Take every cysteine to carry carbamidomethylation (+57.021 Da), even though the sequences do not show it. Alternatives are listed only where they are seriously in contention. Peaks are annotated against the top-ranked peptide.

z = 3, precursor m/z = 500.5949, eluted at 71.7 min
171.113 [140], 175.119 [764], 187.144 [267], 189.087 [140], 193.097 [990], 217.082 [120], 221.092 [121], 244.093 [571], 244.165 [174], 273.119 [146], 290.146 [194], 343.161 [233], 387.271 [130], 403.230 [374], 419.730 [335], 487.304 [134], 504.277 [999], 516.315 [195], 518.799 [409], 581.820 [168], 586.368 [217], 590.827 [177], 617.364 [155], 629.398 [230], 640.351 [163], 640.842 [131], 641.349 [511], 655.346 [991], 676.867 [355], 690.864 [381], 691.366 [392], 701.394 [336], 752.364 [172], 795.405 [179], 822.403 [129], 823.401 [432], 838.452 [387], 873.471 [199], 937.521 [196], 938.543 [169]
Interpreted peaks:
mz,ion
175.119,y1 +R
586.368,y5
701.394,y6 +D
838.452,y7 +H
419.730,y7²⁺
937.521,y8 +V
518.799,y9²⁺ +V
221.092,b2 +GY
193.097,a2
343.161,internal DQV
Best candidate: GYDQVVHDVAIQR, probability 90%
Modifications: none
Theoretical neutral mass: 1498.7528 Da
Intensity explained: 32%
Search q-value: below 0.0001
Organism: Ruegeria pomeroyi
Precursor neutral mass: 1498.763 Da
Order not shown by the fragments: G1-Y2, D3-Q4, V9-Q12

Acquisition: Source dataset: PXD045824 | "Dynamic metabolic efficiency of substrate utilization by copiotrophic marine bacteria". Species in the dataset: Alteromonas macleodii and Ruegeria pomeroyi DSS-3. The sample: strain: DSS-3; material: cells; medium: glucose + acetate. The digestion used trypsin. Instrument = Orbitrap Fusion.